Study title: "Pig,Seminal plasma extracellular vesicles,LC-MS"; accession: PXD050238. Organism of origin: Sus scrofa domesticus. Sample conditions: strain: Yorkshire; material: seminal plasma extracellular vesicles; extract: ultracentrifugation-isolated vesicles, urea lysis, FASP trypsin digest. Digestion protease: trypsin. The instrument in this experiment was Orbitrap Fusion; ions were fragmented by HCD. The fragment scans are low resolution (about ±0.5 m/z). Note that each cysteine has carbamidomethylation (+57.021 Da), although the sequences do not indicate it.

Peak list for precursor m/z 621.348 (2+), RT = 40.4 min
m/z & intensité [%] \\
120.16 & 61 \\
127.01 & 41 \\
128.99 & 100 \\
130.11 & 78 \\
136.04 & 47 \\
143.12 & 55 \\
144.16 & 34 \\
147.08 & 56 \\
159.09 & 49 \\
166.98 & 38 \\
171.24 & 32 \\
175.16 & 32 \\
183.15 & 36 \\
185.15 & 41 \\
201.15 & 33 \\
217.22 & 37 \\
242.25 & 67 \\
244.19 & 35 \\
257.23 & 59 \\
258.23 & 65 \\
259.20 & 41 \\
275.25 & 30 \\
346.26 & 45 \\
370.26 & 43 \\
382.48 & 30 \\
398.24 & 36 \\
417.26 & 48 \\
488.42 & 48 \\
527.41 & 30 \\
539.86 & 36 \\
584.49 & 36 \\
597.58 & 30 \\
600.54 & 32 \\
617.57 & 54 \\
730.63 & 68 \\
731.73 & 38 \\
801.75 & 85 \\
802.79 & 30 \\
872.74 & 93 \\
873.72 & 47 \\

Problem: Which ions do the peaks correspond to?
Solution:
mz,ion
147.08,y1 +K
275.25,y2 +Q
346.26,y3 +A
417.26,y4 +A
488.42,y5 +A
617.57,y6 +E
730.63,y7 +L
801.75,y8 +A
872.74,y9 +A
128.99,b2 +AG
242.25,b3 +L
370.26,b4 +Q
257.23,y2-H2O
597.58,a7
731.73,y7 iso1
802.79,y8 iso1
873.72,y9 iso1

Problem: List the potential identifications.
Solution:
1) AGLQAALEAAAQK (prob. 0.99)

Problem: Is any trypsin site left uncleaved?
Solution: It has none.